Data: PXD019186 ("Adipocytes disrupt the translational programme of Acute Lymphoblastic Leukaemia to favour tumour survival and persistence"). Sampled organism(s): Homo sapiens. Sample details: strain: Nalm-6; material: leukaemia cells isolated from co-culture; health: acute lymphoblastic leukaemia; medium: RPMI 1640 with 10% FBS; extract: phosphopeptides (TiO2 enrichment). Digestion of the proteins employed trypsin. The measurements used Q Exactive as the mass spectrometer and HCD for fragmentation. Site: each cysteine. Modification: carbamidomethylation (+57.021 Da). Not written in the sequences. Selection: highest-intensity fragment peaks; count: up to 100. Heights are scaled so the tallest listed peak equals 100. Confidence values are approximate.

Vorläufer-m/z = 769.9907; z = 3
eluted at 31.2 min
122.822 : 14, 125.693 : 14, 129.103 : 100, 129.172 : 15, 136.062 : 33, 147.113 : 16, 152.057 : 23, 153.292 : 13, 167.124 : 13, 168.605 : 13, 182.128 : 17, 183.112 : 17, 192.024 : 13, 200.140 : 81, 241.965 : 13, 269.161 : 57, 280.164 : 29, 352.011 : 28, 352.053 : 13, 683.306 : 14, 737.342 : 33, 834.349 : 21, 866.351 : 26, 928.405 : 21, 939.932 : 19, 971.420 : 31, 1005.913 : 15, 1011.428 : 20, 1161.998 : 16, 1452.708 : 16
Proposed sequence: AKS[Phospho]PISSGSGGSHM[Oxidation]SGTSSSSGMK - 90%
Modified residues: phosphorylation on S3 and oxidation on M14
Formula: C86H147N28O40PS2
Backbone bonds with an ion: 6 of 23
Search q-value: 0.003
Protein: Mediator of RNA polymerase II transcription subunit 1 (MED1, Q15648)
Stretches of unproven order: A1-K2, P4-I5, S6-M14, S15-T17, S18-M23
Peak identities:
  147.113 y1
  683.306 y7
  928.405 y10
  866.351 y19^2+
  971.420 y21^2+
  200.140 b2
  129.103 y1-18
  834.349 y19-64^2+
  182.128 b2-18
  183.112 b2-17
  269.161 b3-98